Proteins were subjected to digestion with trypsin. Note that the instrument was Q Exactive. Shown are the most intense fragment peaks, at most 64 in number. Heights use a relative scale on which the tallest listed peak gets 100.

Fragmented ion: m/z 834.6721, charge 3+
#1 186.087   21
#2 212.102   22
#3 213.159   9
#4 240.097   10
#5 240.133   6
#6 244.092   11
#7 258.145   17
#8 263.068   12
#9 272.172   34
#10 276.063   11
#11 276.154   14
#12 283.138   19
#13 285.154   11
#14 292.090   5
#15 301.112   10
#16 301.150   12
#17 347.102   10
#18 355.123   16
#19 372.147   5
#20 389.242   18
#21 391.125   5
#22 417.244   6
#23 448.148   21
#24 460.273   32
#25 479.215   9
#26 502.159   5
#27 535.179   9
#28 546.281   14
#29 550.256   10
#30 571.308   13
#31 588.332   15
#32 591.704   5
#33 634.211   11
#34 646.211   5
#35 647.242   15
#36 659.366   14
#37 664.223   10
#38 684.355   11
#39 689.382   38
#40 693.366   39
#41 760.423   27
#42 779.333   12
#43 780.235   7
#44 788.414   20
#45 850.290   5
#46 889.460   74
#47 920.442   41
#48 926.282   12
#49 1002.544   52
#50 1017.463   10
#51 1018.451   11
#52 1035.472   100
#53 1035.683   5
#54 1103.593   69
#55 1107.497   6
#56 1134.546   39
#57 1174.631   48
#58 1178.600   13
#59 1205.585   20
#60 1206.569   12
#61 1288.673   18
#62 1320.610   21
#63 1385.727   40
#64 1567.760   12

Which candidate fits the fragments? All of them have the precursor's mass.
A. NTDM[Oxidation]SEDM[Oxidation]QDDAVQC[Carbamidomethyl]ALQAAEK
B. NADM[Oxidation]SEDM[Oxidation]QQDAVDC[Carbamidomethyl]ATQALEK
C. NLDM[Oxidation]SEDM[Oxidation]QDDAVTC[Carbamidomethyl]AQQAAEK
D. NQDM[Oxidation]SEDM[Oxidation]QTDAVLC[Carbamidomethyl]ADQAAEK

B.

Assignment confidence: 0.99
Annotated peaks: 186.087 -> b2 | 244.092 -> int. QD | 258.145 -> y2-H2O | 263.068 -> int. DM[Oxidation] | 276.063 -> int. DC[Carbamidomethyl] | 276.154 -> y2 | 283.138 -> int. ATQ-H2O | 301.112 -> b3 | 301.150 -> int. ATQ | 347.102 -> int. DC[Carbamidomethyl]A | 372.147 -> int. QQD | 389.242 -> y3 | 391.125 -> int. DM[Oxidation]Q | 448.148 -> b4 | 460.273 -> y4 | 535.179 -> b5 | 571.308 -> y5-NH3 | 588.332 -> y5 | 646.211 -> b6-H2O | 664.223 -> b6 | 689.382 -> y6 | 760.423 -> y7 | 920.442 -> y8 | 926.282 -> b8 | 1017.463 -> y9-H2O | 1018.451 -> y9-NH3 | 1035.472 -> y9 | 1134.546 -> y10 | 1205.585 -> y11 | 1320.610 -> y12
Likely co-fragmented peptide: LGNPNATITEIEQAAK (2+, m/z 835.44): 285.154 -> b3 | 417.244 -> y4 | 659.366 -> y6 | 788.414 -> y7 | 889.460 -> y8 | 1002.544 -> y9 | 1103.593 -> y10 | 1174.631 -> y11 | 1288.673 -> y12 | 1385.727 -> y13